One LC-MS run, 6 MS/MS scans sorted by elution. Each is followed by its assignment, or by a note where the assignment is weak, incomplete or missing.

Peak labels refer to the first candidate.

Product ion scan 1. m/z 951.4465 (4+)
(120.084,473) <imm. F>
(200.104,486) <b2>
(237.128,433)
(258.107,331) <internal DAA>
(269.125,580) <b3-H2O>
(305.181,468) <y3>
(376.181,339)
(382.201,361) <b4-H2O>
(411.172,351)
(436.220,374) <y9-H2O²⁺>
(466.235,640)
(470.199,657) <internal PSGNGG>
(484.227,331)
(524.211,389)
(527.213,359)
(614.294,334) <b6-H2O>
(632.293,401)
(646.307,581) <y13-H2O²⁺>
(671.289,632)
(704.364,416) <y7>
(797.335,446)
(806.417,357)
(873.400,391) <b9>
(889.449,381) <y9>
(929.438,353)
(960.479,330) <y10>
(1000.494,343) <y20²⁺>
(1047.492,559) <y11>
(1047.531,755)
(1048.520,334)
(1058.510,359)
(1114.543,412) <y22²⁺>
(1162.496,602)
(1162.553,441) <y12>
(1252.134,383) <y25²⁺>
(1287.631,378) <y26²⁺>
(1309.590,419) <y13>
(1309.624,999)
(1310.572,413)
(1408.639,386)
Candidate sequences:
- QASITMGPSGNGGAAGAFLDAALAQHVFN[Deamidated]SANAGNDLSAK (85%)
Formula: C161H252N48O57S

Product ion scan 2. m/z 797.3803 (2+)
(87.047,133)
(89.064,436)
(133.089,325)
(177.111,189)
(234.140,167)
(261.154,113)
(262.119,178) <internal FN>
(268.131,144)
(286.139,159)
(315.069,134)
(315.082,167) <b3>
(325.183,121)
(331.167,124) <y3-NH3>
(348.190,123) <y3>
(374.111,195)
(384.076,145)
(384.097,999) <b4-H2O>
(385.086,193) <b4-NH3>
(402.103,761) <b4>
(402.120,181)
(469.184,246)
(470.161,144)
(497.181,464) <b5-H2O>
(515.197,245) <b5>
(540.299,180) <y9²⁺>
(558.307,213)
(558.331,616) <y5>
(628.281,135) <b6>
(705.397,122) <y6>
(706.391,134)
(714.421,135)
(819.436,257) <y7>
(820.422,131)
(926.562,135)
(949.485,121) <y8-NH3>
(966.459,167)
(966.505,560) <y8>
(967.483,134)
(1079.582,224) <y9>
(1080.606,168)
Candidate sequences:
- C[Pyro-carbamidomethyl]GNSLIFNFPLNSK (70%)

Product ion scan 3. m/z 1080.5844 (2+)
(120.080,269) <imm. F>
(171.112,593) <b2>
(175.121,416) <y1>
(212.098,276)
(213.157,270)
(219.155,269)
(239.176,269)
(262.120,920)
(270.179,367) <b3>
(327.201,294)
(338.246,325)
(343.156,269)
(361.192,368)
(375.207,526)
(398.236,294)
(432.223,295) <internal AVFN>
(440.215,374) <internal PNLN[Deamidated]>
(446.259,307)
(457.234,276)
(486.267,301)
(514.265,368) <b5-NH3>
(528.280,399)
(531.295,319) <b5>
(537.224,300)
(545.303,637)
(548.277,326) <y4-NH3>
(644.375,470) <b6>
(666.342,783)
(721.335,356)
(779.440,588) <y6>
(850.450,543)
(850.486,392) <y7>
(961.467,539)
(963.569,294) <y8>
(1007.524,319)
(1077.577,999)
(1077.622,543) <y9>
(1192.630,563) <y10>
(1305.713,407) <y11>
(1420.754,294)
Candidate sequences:
- VAVFNLPNLN[Deamidated]NLAITNYIR (45%)
- VAVFNLPNLN[Deamidated]NLAITNYLR (45%)
- VAVFNLPNLNN[Deamidated]LAITNYIR (5%)

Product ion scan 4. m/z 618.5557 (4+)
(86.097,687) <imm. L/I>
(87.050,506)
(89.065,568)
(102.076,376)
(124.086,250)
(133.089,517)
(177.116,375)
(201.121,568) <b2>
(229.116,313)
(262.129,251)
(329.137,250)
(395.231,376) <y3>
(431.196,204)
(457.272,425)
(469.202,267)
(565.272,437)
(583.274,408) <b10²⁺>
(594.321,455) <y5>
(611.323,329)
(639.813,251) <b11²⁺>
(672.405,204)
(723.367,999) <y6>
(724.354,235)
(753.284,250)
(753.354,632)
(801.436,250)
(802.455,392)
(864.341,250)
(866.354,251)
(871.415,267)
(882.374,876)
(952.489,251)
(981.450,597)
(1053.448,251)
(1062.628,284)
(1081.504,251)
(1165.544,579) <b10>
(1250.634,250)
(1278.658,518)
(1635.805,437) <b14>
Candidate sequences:
- LSVGIEH[Carbamidomethyl]EQDLLEDLEQAFTK (20%)
- LSVGIEHE[Carbamidomethyl]QDLLEDLEQAFTK (5%)
- LSVGIE[Carbamidomethyl]HEQDLLEDLEQAFTK (5%)

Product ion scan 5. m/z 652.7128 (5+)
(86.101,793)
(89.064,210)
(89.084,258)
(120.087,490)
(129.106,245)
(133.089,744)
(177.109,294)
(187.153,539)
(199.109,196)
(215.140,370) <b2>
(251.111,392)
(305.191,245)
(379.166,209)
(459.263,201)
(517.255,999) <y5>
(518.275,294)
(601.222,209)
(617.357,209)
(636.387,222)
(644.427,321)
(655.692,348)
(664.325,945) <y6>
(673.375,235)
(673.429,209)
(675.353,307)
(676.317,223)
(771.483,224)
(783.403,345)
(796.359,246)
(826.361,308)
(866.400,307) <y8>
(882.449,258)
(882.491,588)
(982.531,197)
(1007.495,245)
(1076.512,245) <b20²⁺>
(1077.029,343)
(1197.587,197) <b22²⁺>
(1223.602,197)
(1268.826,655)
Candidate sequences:
- TLLKPNDVM[Oxidation]DGVAS[Formyl]MIHEVGIEAMFPDGTK (30%)

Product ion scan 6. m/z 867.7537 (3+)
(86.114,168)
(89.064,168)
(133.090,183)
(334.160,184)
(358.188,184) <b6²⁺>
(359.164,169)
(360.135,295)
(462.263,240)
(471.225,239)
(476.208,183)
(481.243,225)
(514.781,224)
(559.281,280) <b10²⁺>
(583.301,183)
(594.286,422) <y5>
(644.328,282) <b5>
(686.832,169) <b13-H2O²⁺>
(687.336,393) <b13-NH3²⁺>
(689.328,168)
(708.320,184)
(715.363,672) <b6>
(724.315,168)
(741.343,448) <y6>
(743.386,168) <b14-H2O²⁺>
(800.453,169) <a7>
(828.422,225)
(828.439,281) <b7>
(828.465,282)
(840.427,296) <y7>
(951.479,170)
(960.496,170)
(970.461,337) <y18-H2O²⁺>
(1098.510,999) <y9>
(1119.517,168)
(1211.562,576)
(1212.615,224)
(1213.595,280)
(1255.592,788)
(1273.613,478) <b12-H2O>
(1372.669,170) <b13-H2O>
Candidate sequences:
- AQLHH[Carbamidomethyl]AIMSASSVIEEVFNDFAK (15%)
- AQLH[Carbamidomethyl]HAIMSASSVIEEVFNDFAK (15%)
- [Carbamidomethyl]-AQLHHAIMSASSVIEEVFNDFAK (5%)

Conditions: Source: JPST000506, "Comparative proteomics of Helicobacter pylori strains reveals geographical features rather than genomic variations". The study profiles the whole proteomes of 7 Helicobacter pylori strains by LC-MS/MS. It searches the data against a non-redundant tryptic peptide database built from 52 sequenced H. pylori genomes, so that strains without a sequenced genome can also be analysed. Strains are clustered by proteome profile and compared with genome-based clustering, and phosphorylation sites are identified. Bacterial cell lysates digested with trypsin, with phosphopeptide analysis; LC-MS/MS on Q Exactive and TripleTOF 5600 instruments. Sample details: organism: Helicobacter pylori. Digestion enzyme: trypsin.